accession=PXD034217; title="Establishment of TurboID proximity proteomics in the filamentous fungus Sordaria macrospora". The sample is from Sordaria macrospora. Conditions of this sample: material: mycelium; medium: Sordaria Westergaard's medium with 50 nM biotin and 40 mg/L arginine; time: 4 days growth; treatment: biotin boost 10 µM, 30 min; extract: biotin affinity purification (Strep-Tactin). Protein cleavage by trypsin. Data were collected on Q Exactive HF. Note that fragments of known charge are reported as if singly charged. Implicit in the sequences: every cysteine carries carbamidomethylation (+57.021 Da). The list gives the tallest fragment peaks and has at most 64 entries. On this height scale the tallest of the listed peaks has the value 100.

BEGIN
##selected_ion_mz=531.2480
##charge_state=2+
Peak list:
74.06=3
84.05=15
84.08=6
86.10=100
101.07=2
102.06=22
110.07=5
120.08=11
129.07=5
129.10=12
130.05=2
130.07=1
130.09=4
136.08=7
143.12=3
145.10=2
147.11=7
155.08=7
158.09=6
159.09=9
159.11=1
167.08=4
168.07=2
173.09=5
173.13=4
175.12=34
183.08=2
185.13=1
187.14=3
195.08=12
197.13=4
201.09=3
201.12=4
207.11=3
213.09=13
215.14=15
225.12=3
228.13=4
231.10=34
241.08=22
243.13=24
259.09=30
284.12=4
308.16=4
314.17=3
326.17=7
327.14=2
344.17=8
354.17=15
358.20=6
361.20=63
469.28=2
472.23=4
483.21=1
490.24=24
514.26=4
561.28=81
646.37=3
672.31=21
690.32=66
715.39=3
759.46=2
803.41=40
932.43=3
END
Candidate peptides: {"EELEAEWR": "99%"}
Formula: C46H68N12O17
Calculated mass: 1060.4825 Da
Error: -1.0 ppm
Explained intensity: 79%
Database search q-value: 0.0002
Protein match: NAD-dependent protein deacetylase (SMACR_01219, A0A8S8ZNY2)
Measured neutral mass: 1060.481 Da
Ions assigned: y1 +R (175.12) | y2 +W (361.20) | y3 +E (490.24) | y4 +A (561.28) | y5 +E (690.32) | y6 +L (803.41) | b2 +EE (259.09) | y1-NH3 (158.09) | y2-NH3 (344.17) | y3-H2O (472.23) | y5-H2O (672.31) | b2-H2O (241.08) | b3-H2O (354.17) | b4-H2O (483.21) | a1 (102.06) | a2 (231.10) | internal-EA-CO (173.09) | internal-EA-H2O (183.08) | internal-EA (201.09) | internal-EL-CO (215.14) | internal-EL-H2O (225.12) | internal-EL (243.13) | internal-LEA (314.17) | immonium E-H2O (84.05) | immonium L/I (86.10) | immonium W (159.09)